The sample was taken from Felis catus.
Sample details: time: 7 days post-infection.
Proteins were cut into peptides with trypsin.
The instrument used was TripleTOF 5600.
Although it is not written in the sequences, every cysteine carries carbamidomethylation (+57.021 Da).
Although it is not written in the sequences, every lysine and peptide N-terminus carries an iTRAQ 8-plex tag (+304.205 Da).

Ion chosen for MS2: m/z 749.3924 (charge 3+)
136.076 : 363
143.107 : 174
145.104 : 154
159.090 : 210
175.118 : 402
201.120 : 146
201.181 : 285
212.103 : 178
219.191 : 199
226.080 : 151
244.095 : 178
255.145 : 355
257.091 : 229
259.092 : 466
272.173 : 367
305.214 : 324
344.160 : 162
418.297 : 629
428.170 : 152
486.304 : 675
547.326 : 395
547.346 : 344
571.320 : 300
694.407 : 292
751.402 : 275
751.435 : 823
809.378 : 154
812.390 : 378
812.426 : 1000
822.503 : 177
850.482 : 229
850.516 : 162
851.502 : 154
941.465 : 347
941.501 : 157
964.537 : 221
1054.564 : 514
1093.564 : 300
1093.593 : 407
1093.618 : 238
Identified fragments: y1 +R 175.118 | y2 +P 272.173 | y4 +TL 486.304 | y7 +PND 812.426 | y8 +E 941.465 | y9 +I 1054.564 | b1 +I 418.297 | b2 +E 547.346 | b3 +F 694.407 | b4 +G 751.435 | b5 +V 850.482 | b6 +N 964.537 | b7 +E 1093.593 | y2-17 255.145 | a5 822.503 | PN internal 212.103 | NE-18 internal 226.080 | NE internal 244.095 | cleaved tag 305.214
Proposed sequence: IEFGVNEVIEPNDTLPR
Match confidence: 90%
Modified residues: only the fixed ones | Elemental formula: C93[13C]7H160N25[15N]O32 | Source protein: Ubiquitin carboxyl-terminal hydrolase (USP10, A0ABI7WIR1) | Species: Felis catus | Order not fixed by the main ion series: P11-D13, T14-L15